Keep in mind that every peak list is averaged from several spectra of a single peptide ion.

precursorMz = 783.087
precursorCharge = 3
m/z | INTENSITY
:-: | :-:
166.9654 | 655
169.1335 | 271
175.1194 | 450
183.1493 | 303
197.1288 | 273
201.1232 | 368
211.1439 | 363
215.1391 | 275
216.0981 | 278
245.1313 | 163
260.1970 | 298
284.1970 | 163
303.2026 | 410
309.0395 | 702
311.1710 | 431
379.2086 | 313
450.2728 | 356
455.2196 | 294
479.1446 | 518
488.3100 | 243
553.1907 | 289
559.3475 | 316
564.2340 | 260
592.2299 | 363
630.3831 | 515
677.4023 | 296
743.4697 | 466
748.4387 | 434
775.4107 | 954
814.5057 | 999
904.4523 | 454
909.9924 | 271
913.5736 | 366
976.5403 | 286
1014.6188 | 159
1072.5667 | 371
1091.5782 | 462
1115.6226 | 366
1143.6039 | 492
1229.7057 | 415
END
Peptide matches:
1. IAGYRPTPLCALDDLANLFGVK (0.90)
Modifications: none
Matched intensity: 20%
Protein match: Diaminopropionate ammonia-lyase (ygeX, P66899)
Stretches of unproven order: I1-C10, D13-L15, N17-L18, G20-K22
Fragment assignments: 303.2026 = y3 | 450.2728 = y4 | 677.4023 = y6 | 748.4387 = y7 | 1091.5782 = y10 | 1072.5667 = b10 | 1143.6039 = b11 | 1115.6226 = a11

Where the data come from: The specimen is from Escherichia coli. The fragments were produced by HCD.